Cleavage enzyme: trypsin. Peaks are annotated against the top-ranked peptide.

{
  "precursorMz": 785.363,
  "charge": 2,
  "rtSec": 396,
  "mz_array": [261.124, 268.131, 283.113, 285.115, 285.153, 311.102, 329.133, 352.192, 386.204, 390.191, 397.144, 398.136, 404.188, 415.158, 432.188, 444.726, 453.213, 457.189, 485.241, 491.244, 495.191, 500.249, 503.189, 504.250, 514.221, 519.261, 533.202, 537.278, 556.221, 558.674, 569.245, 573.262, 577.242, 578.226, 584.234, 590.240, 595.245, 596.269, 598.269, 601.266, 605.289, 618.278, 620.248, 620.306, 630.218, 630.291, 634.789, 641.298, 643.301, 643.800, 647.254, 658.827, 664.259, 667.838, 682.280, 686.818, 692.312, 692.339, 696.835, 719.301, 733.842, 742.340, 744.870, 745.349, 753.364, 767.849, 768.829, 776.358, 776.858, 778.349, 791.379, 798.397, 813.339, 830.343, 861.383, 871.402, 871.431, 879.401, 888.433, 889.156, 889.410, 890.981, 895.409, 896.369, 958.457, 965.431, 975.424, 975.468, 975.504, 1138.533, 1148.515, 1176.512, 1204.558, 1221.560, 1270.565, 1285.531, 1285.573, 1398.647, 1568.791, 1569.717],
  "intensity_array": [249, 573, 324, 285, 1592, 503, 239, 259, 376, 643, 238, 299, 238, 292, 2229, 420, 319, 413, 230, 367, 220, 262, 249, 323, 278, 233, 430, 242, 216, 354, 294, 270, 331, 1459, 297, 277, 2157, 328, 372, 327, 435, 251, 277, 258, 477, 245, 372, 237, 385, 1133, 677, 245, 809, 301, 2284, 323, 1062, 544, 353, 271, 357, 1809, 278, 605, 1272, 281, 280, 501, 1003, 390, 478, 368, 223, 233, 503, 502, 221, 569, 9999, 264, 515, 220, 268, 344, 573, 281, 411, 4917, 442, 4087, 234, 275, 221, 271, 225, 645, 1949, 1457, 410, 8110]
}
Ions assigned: {"390.191": "y3 +NEK", "491.244": "y4 +T", "605.289": "y5 +N", "692.312": "y6 +S", "791.379": "y7 +V", "888.433": "y8 +P", "444.726": "y8++", "975.468": "y9 +S", "1138.533": "y10 +Y", "1285.573": "y11 +M[Oxidation]", "643.301": "y11++", "1398.647": "y12 +I", "285.153": "b3 +NGI", "432.188": "b4 +M[Oxidation]", "595.245": "b5 +Y", "682.280": "b6 +S", "965.431": "b9 +PVS", "871.402": "y8-NH3", "958.457": "y9-NH3", "1221.560": "y11-CH4SO", "268.131": "b3-NH3", "415.158": "b4-NH3", "577.242": "b5-H2O", "578.226": "b5-NH3", "664.259": "b6-H2O", "861.383": "b8-NH3", "753.364": "precursor-CH4SO++", "776.358": "precursor-H2O++", "776.858": "precursor-NH3++", "1569.717": "precursor", "261.124": "int IM[Oxidation]", "311.102": "int M[Oxidation]Y", "398.136": "int M[Oxidation]YS", "495.191": "int M[Oxidation]YSP"}
Putative peptide: NGIM[Oxidation]YSPVSNTNEK 99%
PTMs: oxidation on M4
Elemental formula: C65H104N18O25S
Calculated mass: 1568.7141 Da
Cleavages seen: 10 of 13
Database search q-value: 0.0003
Neutral mass: 1568.711 Da
Order not fixed by the main ion series: N1-G2, N12-K14